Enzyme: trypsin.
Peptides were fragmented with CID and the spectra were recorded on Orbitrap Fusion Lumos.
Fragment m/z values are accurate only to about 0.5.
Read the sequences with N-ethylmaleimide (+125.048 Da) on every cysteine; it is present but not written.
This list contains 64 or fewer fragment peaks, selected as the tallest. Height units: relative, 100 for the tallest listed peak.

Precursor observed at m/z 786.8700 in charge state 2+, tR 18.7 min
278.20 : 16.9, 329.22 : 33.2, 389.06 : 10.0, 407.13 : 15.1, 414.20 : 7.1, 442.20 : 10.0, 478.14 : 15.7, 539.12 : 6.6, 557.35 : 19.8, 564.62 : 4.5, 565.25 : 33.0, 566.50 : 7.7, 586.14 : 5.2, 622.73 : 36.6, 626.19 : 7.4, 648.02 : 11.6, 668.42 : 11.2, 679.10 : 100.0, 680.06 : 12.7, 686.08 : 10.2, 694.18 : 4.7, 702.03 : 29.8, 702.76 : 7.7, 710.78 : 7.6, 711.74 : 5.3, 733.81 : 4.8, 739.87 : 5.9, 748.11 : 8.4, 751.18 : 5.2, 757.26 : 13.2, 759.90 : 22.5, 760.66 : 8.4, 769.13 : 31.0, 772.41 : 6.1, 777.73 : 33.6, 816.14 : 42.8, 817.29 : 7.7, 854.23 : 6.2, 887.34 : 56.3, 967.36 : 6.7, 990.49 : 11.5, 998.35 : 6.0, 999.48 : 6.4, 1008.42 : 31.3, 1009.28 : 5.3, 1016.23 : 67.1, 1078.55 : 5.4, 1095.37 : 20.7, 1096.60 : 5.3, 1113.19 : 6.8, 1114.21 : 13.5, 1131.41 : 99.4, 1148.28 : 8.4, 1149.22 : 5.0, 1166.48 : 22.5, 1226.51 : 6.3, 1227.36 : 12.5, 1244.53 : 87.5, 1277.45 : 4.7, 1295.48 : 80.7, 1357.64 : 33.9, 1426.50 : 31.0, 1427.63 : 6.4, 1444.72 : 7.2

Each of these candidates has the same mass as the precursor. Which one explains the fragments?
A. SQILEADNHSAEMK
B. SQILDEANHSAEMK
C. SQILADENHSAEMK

Result: B, SQILDEANHSAEMK. The number of matched b and y ions is 21 for A, 24 for B and 21 for C.

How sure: very high
Peak annotations: y2 (278.20), b3 (329.22), y3-H2O (389.06), y3 (407.13), a4 (414.20), b4 (442.20), y4 (478.14), b5 or y10-H2O++ (557.35), y5 (565.25), y11++ (622.73), y12++ (679.10), b6 (686.08), b7 (757.26), precursor-H2O++ (777.73), y7 (816.14), y7 13C (817.29), b8-NH3 (854.23), y8 (887.34), b9-H2O (990.49), y9-H2O (998.35), y9-NH3 (999.48), b9 (1008.42), b9 13C (1009.28), y9 (1016.23), b10-NH3 (1078.55), b10 (1095.37), y10 (1131.41), b11 (1166.48), y11-H2O (1226.51), y11 (1244.53), b12-H2O (1277.45), b12 (1295.48), y12 (1357.64), b13 (1426.50), b13 13C (1427.63)